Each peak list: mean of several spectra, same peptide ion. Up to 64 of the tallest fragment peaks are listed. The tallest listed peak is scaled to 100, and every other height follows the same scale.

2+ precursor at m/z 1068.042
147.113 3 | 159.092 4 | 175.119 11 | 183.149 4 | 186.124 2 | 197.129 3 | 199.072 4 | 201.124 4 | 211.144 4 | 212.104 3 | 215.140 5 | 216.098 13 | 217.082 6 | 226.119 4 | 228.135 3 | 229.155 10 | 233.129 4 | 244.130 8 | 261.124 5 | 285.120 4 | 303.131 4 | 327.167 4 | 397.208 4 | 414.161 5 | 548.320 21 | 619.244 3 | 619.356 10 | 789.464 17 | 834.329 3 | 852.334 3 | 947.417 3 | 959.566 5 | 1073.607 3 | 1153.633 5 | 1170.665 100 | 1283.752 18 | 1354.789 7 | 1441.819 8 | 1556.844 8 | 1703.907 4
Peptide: SQSEFDSALPNGIGLAPYLR, 0.99
PTMs: none; Molecular formula: C95H147N25O31; Theoretical neutral mass: 2134.0695 Da; Matched intensity: 84%; Bonds covered: 14 of 19; Protein match: HTH-type transcriptional regulator RpiR (rpiR, P0ACS7); Residues: 2-21; Species: Escherichia coli
Marked peaks: {"175.119": "y1", "183.149": "internal LP-CO", "199.072": "b2-NH3", "211.144": "internal LP", "212.104": "internal PN", "216.098": "b2", "217.082": "internal SE", "228.135": "internal GIG", "233.129": "internal PY-CO", "261.124": "internal PY", "285.120": "b3-H2O", "303.131": "b3", "414.161": "b4-H2O", "548.320": "y4", "619.356": "y5", "789.464": "y7", "834.329": "b8-H2O", "852.334": "b8", "947.417": "b9-H2O", "959.566": "y9", "1073.607": "y10", "1153.633": "y11-NH3", "1170.665": "y11", "1283.752": "y12", "1354.789": "y13", "1441.819": "y14", "1556.844": "y15", "1703.907": "y16"}

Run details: Taxonomy: Escherichia coli. Fragmentation by HCD.